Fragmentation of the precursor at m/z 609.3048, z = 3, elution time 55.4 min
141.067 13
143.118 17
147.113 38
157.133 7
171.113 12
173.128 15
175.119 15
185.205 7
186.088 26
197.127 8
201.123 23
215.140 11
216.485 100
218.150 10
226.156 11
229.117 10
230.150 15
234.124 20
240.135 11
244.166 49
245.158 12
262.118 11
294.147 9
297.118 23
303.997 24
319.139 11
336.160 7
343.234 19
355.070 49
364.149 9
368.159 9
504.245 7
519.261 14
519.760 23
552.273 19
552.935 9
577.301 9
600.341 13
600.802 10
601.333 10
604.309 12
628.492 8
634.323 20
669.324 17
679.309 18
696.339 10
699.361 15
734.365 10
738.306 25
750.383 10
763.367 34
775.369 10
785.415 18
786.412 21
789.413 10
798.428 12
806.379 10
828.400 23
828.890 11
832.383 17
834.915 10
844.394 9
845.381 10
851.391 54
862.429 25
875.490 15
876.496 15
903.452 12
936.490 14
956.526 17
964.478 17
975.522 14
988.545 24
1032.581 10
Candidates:
1. LHDEDQLLVEGM(+15.99)SVPK: 99%
Mods: oxidation on M12
Theoretical neutral mass: 1824.8928 Da
Error: -0.1 ppm
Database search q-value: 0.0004
Protein match: Bifunctional UDP-N-acetylglucosamine 2-epimerase/N-acetylmannosamine kinase (GNE, A0AAA9TV55)
Residues: 633-648
Measured neutral mass: 1824.893 Da
Residues the ladder does not order: L1-Q6, M12-S13
Identified fragments: 851.391 [b7]; 244.166 [y2]; 147.113 [y1]; 763.367 [y7]; 862.429 [y8]; 738.306 [b6]; 634.323 [y6]; 343.234 [y3]; 964.478 [b8]; 975.522 [y9]; 226.156 [y2-H2O]; 577.301 [y5]

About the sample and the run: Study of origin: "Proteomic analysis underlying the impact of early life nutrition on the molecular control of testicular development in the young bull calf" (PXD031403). Species: Bos taurus. Recorded for this sample: material: testes parenchyma. For digestion, trypsin was used. Instrument: Q Exactive (fragmentation by HCD).